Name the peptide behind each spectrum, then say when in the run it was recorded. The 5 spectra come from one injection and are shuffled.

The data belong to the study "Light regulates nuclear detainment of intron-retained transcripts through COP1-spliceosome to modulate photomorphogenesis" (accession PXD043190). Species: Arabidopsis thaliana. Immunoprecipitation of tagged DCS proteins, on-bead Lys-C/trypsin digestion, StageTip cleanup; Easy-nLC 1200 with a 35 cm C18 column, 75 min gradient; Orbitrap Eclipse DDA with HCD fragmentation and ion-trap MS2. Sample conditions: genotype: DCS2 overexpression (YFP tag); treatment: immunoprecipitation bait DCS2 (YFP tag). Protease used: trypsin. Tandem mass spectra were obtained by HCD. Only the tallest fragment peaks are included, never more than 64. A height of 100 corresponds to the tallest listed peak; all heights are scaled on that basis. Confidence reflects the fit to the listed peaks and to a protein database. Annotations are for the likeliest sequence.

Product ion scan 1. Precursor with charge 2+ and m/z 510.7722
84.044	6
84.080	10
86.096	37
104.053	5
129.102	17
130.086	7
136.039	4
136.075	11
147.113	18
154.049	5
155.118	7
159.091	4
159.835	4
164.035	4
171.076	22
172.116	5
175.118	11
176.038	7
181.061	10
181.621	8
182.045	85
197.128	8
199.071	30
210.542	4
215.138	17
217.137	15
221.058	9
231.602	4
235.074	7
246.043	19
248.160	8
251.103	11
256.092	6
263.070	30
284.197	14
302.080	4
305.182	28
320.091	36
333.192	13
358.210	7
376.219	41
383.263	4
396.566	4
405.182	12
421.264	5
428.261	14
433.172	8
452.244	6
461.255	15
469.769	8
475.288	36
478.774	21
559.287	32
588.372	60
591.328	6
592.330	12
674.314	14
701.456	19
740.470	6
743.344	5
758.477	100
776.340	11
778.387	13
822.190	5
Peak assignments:
mz,ion
147.113,y1
248.160,y2
305.182,y3
376.219,y4
475.288,y5
588.372,y6
701.456,y7
758.477,y8
263.070,b2
320.091,b3
433.172,b4
129.102,y1-18
130.086,y1-17
358.210,y4-18
740.470,y8-18
199.071,b2-64
256.092,b3-64
302.080,b3-18
235.074,a2
405.182,a4
478.774,precursor-64^2
284.197,GLL internal
383.263,GLLV internal
84.080,immonium K-17
86.096,immonium L/I
104.053,immonium M
Candidate: DM[+15.9949]GLLVAGTK - very high
tR = 43.7 min

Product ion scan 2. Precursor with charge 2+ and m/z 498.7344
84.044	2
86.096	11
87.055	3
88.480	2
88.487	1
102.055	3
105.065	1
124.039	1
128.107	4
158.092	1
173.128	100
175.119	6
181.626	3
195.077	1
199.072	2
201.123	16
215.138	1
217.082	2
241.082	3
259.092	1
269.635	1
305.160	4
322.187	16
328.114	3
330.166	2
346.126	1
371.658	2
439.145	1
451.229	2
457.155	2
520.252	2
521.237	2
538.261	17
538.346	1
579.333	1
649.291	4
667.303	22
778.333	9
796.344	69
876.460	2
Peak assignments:
mz,ion
175.119,y1
322.187,y2
451.229,y3
538.261,y4
269.635,y4^2
667.303,y5
796.344,y6
201.123,b2
330.166,b3
158.092,y1-17
305.160,y2-17
520.252,y4-18
521.237,y4-17
649.291,y5-18
778.333,y6-18
173.128,a2
199.072,ES-18 internal
217.082,ES internal
241.082,EE-18 internal
259.092,EE internal
328.114,EES-18 internal
346.126,EES internal
84.044,immonium E-18
86.096,immonium L/I
102.055,immonium E
Candidate: SIEESEFR - very high
tR = 34.2 min

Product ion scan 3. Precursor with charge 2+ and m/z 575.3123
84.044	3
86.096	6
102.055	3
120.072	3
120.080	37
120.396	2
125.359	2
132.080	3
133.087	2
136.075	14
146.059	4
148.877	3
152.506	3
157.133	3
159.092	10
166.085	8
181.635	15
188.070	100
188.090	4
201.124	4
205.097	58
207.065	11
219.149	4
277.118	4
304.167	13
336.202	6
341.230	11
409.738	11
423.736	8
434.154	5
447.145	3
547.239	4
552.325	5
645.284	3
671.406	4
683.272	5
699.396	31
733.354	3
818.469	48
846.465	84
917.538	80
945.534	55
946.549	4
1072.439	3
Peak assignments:
mz,ion
205.097,y1
304.167,y2
341.230,b3
552.325,b6
699.396,b7
846.465,b8
423.736,b8^2
945.534,b9
157.133,a2
671.406,a7
818.469,a8
917.538,a9
86.096,immonium L/I
120.080,immonium F
159.092,immonium W
Candidate: ALRPGGFFVW - very high
tR = 103.5 min

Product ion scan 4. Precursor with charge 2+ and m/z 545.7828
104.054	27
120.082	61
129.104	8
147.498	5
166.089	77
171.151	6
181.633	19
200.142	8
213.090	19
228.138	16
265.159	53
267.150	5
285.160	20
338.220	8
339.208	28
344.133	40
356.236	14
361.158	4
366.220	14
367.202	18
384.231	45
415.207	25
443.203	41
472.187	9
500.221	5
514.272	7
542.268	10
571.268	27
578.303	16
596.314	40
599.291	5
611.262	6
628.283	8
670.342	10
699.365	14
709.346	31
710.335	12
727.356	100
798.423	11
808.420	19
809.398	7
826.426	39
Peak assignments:
mz,ion
166.089,y1
265.159,y2
228.138,b2
285.160,b3
384.231,b4
596.314,b6
727.356,b7
826.426,b8
267.150,b3-18
366.220,b4-18
367.202,b4-17
578.303,b6-18
709.346,b7-18
710.335,b7-17
808.420,b8-18
809.398,b8-17
200.142,a2
356.236,a4
699.365,a7
213.090,PD internal
344.133,PDM internal
443.203,VPDM internal
104.054,immonium M
120.082,immonium F
Candidate: QVGVPDMVVF - very high
tR = 108.0 min

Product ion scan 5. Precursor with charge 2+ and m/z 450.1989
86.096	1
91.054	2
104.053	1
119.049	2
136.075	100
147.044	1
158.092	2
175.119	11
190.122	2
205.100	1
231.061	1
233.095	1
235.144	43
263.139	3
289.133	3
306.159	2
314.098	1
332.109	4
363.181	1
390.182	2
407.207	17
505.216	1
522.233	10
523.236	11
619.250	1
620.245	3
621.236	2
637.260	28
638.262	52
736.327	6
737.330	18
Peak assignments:
mz,ion
175.119,y1
306.159,y2
407.207,y3
522.233,y4
637.260,y5
736.327,y6
263.139,b2
158.092,y1-17
289.133,y2-17
390.182,y3-17
619.250,y5-18
235.144,a2
205.100,TM-28 internal
231.061,DD internal
233.095,TM internal
314.098,DDT-18 internal
332.109,DDT internal
104.053,immonium M
136.075,immonium Y
Candidate: YVDDTMR - very high
tR = 21.8 min